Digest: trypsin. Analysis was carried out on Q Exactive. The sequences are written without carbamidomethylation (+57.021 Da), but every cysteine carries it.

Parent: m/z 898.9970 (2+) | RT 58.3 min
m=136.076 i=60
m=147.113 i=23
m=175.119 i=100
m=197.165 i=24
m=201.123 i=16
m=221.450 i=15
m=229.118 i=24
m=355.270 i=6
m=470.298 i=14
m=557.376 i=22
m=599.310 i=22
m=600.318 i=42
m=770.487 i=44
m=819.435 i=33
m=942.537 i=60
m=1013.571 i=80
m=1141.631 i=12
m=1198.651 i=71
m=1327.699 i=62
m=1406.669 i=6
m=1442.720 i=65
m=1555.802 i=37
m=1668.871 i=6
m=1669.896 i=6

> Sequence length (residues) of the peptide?
Length: 17 residues.

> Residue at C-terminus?
R (arginine).

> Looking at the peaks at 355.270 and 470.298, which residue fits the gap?
The difference is 115.028, which corresponds to aspartate (D), residue mass 115.027.

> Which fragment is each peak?
175.119 is y1 | 557.376 is y5 | 770.487 is y7 | 942.537 is y9 | 1013.571 is y10 | 1141.631 is y11 | 1198.651 is y12 | 1327.699 is y13 | 1442.720 is y14 | 1555.802 is y15 | 355.270 is b3 | 470.298 is b4 | 201.123 is int LD-CO | 229.118 is int LD

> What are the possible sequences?
KLLDEGQAGDNVGVLLR (confidence 99%)

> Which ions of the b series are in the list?
b3 and b4.

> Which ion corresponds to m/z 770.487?
The annotation at m/z 770.487 is y7, which stands for the last 7 residues (NVGVLLR), charge 1+.

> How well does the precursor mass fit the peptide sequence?
Error +0.1 ppm vs. calculated m/z 898.9969.